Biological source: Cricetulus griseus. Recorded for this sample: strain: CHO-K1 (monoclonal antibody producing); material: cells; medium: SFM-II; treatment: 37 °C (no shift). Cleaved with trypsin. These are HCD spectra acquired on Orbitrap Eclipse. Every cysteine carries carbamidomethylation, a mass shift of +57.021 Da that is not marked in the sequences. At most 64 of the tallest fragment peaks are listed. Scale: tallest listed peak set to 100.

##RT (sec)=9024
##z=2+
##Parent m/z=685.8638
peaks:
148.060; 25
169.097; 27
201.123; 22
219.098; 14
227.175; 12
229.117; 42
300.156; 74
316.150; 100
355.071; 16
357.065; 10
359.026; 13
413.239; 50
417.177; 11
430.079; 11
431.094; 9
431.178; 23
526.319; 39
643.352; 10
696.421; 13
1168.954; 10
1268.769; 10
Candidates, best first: {"DLAILLGMLDPAE": "99%"}
PTMs: none
Molecular formula: C61H103N13O20S
Theoretical neutral mass: 1369.7163 Da
Precursor error: -2.4 ppm
Explained intensity: 84%
Cleavages seen: 9 of 12
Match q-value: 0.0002
Neutral mass: 1369.713 Da
Stretches of unproven order: D1-L2, L6-G7, M8-L9
Ions assigned:
- 148.060: y1
- 169.097: internal PA
- 201.123: a2
- 219.098: y2
- 227.175: internal IL
- 229.117: b2
- 300.156: b3
- 316.150: y3
- 413.239: b4
- 417.177: internal GMLD
- 431.178: y4
- 526.319: b5
- 696.421: b7